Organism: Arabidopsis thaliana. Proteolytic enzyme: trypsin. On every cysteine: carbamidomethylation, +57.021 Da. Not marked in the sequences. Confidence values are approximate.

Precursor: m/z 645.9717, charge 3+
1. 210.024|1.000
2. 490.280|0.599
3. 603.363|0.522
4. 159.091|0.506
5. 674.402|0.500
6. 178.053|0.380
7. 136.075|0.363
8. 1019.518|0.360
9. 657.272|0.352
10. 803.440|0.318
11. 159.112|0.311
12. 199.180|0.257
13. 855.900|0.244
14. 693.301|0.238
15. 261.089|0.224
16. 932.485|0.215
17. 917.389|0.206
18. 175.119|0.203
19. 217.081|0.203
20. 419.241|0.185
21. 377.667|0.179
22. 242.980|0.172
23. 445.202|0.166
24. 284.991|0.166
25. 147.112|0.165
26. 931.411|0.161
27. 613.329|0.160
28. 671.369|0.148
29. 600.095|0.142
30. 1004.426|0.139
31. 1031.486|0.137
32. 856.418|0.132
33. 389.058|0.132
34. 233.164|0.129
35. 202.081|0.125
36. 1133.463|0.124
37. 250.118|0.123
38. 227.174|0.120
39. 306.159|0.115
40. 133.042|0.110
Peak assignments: 133.042 -> a1, 136.075 -> imm. Y, 175.119 -> y1, 217.081 -> SE internal, 306.159 -> y2, 377.667 -> b7++, 419.241 -> y3, 490.280 -> y4, 603.363 -> y5, 657.272 -> b6, 674.402 -> y6, 803.440 -> y7, 917.389 -> b8, 932.485 -> y8, 1004.426 -> b9, 1019.518 -> y9, 1133.463 -> b10
Rank 1: CPGRGEPYSEEAIALMR
Chance of being right: 99%
PTMs: only the fixed ones
Elemental formula: C81H130N24O27S2
Theoretical neutral mass: 1934.8979 Da
Error: -2.4 ppm
Cleavages seen: 11 of 16
Neutral mass: 1934.893 Da
Residues whose order the peaks leave open: C1-E6